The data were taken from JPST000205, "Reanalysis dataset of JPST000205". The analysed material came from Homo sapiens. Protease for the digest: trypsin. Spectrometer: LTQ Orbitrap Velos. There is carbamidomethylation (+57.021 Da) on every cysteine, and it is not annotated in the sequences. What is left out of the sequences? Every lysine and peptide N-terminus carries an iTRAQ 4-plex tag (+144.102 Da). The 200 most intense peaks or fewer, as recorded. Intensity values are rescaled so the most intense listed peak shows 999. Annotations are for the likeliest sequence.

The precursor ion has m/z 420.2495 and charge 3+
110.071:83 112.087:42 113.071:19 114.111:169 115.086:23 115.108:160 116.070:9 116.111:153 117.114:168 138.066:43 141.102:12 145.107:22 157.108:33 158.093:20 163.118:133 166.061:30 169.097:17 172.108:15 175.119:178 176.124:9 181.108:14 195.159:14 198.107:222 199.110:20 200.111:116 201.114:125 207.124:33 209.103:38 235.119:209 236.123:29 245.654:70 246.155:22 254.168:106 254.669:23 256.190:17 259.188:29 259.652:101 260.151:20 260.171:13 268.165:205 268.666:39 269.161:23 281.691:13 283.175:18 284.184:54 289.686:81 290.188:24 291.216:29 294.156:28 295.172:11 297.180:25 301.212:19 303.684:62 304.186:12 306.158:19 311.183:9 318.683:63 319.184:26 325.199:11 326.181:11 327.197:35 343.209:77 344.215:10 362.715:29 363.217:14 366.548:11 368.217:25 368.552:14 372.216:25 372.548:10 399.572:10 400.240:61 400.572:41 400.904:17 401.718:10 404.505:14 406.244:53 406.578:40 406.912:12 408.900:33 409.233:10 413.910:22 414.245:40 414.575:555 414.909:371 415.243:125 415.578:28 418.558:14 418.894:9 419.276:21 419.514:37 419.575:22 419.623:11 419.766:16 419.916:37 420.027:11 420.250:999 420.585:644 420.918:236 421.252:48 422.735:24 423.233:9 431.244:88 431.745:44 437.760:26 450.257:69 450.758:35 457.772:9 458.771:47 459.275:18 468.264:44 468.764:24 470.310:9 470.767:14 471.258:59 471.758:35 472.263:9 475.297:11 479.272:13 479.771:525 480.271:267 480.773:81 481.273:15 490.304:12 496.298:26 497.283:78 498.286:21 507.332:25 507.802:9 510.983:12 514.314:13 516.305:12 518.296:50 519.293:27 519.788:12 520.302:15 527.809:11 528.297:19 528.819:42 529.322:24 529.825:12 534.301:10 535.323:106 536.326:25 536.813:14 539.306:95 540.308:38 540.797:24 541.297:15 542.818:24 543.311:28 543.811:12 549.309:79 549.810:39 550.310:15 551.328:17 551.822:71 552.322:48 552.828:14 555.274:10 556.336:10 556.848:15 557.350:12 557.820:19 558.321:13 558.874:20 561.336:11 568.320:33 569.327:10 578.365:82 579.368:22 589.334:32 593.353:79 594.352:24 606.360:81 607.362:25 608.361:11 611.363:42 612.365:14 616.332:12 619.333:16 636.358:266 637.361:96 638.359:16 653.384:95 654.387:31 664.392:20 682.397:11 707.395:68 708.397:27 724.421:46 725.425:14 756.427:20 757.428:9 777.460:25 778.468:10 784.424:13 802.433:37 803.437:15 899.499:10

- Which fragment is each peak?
  175.12  y1 +R
343.21  y3 +PA
172.11  y3²⁺
556.34  y5 +GR
653.38  y6 +P
327.20  y6²⁺
724.42  y7 +A
362.72  y7²⁺
431.24  y8²⁺ +H
479.77  y9²⁺ +P
301.21  b1 +R
535.32  b3 +PH
268.17  b3²⁺
606.36  b4 +A
303.68  b4²⁺
458.77  b7²⁺ +PGR
542.82  b9²⁺ +PA
157.11  y1-H2O
158.09  y1-NH3
325.20  y3-H2O
326.18  y3-NH3
539.31  y5-NH3
636.36  y6-NH3
318.68  y6-NH3²⁺
707.40  y7-NH3
422.74  y8-NH3²⁺
471.26  y9-NH3²⁺
518.30  b3-NH3
259.65  b3-NH3²⁺
589.33  b4-NH3
295.17  b4-NH3²⁺
450.26  b7-NH3²⁺
534.30  b9-NH3²⁺
507.33  a3
578.37  a4
414.25  precursor-H2O³⁺
414.58  precursor-NH3³⁺
420.25  precursor³⁺
141.10  AP-CO internal
169.10  AP internal
181.11  HA-CO internal
207.12  PH-CO internal
209.10  HA internal
235.12  PH internal
306.16  PHA internal
311.18  PGR internal
479.27  PGRPA internal
616.33  PHAPGR internal
110.07  imm(H)
112.09  imm(R-NH3)
114.11  reporter ion
115.11  reporter ion
116.11  reporter ion
117.11  reporter ion
176.12  y1 iso1
236.12  PH internal iso1
260.15  b3-NH3²⁺ iso1
268.67  b3²⁺ iso1
304.19  b4²⁺ iso1
319.18  y6-NH3²⁺ iso1
344.22  y3 iso1
363.22  y7²⁺ iso1
414.91  precursor-NH3³⁺ iso1
415.24  precursor-NH3³⁺ iso2
415.58  precursor-NH3³⁺ iso3
420.59  precursor³⁺ iso1
420.92  precursor³⁺ iso2
421.25  precursor³⁺ iso3
423.23  y8-NH3²⁺ iso1
431.75  y8²⁺ iso1
450.76  b7-NH3²⁺ iso1
459.28  b7²⁺ iso1
471.76  y9-NH3²⁺ iso1
472.26  y9-NH3²⁺ iso2
480.27  y9²⁺ iso1
480.77  y9²⁺ iso2
481.27  y9²⁺ iso3
536.33  b3 iso1
540.31  y5-NH3 iso1
579.37  a4 iso1
607.36  b4 iso1
608.36  b4 iso2
637.36  y6-NH3 iso1
638.36  y6-NH3 iso2
654.39  y6 iso1
708.40  y7-NH3 iso1
725.43  y7 iso1

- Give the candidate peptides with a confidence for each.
  #1 RPHAPGRPAR 98%

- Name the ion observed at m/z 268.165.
  The peak at m/z 268.165 belongs to b3²⁺, i.e. the first 3 residues (RPH), charge 2+.

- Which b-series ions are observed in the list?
  b1, b3, b4, b7 and b9.

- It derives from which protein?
  2-(3-amino-3-carboxypropyl)histidine synthase subunit 1 (DPH1, Q9BZG8), residues 398 to 407.

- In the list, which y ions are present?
  y1, y3, y5, y6, y7, y8 and y9.